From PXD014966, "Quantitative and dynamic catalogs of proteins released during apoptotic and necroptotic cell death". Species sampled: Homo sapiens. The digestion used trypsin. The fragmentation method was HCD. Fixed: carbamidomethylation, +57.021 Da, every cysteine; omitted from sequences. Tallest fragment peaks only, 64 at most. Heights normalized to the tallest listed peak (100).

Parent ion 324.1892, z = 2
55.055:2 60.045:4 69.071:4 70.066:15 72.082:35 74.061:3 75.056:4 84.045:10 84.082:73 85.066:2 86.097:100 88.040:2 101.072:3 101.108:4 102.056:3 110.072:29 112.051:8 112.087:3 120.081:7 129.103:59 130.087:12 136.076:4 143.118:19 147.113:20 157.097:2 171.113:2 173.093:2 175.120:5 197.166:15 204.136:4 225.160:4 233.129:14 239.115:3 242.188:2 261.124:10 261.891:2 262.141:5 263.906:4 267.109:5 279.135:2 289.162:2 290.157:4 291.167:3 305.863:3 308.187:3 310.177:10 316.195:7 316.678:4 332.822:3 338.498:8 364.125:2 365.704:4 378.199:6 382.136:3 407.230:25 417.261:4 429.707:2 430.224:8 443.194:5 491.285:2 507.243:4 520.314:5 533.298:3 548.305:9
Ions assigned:
* 147.113 = y1
* 204.136 = y2
* 291.167 = y3
* 378.199 = y4
* 491.285 = y5
* 548.305 = y6
* 157.097 = b2
* 130.087 = y1-NH3
* 129.103 = a2
* 242.188 = a3
* 60.045 = imm(S)
* 72.082 = imm(V)
* 84.082 = imm(K-NH3)
* 86.097 = imm(L/I)
* 101.108 = imm(K)
Suggested sequence: VGISSGK
Reliability: 0.99
Molecular formula: C27H50N8O10; Error: -1.8 ppm; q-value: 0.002; Neutral mass: 646.364 Da